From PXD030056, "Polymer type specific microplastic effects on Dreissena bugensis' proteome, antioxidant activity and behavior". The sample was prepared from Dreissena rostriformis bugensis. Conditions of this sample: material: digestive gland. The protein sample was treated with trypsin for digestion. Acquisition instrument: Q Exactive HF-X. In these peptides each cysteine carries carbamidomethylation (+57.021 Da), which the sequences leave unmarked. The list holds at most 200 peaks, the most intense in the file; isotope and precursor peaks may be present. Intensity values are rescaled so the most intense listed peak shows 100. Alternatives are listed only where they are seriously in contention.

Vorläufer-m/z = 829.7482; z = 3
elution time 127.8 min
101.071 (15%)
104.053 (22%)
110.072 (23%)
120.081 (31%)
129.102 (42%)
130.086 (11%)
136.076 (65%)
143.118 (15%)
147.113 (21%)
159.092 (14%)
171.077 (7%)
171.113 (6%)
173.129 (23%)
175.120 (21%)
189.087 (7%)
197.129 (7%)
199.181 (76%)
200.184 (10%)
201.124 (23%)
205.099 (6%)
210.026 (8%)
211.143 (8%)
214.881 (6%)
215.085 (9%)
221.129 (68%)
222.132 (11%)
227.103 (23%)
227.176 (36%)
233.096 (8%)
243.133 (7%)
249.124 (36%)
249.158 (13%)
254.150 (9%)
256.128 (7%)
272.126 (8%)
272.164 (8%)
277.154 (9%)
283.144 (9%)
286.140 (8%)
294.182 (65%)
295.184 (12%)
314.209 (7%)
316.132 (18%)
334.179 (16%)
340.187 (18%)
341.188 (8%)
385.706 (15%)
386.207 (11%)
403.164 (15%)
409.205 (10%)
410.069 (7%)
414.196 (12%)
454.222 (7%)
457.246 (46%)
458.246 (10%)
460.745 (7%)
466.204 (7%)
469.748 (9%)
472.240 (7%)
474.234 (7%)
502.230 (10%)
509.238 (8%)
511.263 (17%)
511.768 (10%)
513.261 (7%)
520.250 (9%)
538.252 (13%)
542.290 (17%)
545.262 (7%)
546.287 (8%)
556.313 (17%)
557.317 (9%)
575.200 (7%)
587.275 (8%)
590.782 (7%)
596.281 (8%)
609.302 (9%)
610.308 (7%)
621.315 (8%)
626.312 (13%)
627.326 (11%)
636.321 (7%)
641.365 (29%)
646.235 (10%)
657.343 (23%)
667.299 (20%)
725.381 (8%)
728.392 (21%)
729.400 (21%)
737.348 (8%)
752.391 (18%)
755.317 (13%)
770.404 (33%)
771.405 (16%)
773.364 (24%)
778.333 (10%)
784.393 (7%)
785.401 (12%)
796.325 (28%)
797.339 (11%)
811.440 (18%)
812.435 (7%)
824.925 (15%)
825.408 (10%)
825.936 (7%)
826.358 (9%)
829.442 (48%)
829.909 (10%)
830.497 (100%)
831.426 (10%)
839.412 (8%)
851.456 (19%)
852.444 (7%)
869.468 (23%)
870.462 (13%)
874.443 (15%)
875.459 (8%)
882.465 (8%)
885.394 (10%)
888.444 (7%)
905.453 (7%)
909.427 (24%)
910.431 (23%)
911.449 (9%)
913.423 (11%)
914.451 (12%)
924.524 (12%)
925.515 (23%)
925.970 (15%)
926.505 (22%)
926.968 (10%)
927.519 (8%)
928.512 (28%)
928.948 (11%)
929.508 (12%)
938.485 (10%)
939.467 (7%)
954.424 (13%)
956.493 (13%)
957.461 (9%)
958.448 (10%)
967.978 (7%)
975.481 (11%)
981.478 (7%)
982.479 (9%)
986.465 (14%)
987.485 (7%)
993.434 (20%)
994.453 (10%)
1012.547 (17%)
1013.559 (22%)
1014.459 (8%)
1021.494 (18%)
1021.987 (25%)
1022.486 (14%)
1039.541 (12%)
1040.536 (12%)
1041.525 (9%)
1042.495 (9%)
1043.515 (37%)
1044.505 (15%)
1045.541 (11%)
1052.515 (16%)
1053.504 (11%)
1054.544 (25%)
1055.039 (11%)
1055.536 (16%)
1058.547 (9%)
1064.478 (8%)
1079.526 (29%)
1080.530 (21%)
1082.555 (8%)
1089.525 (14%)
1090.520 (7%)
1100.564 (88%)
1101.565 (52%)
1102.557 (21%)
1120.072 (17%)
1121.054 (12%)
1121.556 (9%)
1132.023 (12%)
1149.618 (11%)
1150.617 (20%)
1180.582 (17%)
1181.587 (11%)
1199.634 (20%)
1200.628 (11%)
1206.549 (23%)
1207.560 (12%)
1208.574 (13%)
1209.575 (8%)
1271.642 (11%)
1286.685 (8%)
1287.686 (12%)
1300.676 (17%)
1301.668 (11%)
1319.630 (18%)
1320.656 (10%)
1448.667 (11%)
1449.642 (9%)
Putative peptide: ILSANVDHMAQVEGLLEEEDFK
ID confidence: strong
Next best: none
Precursor mass error: +9.2 ppm
Explained intensity: 23%
Cleavages seen: 14 of 21
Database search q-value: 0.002
Protein match: Hypoxia up-regulated protein 1 (DPMN_127647, A0A9D4GY04)
Measured neutral mass: 2486.223 Da
Residues whose order the peaks leave open: A4-M9, G14-L15
Ions assigned: 147.113: y_1 +K | 294.182: y_2 +F | 409.205: y_3 +D | 538.252: y_4 +E | 667.299: y_5 +E | 796.325: y_6 +E | 909.427: y_7 +L | 1079.526: y_9 +GL | 1208.574: y_10 +E | 227.176: b_2 +IL | 314.209: b_3 +S | 981.478: b_9 | 1052.515: b_10 +A | 1180.582: b_11 +Q | 590.782: b_11(2+) | 975.481: b_18(2+) | 129.102: y_1-18 | 130.086: y_1-17 | 277.154: y_2-17 | 520.250: y_4-18 | 778.333: y_6-18 | 596.281: y_10-17(2+) | 986.465: y_17-17(2+) | 1448.667: b_14-17 | 199.181: a_2 | 286.140: internal VEG | 386.207: internal LSAN | 414.196: internal QVEG | 466.204: internal NVDH | 101.071: Imm-Q | 104.053: Imm-M | 110.072: Imm-H | 120.081: Imm-F | 200.184: a_2 isotope | 295.184: y_2 isotope | 910.431: y_7 isotope | 1080.530: y_9 isotope | 1181.587: b_11 isotope | 1209.575: y_10 isotope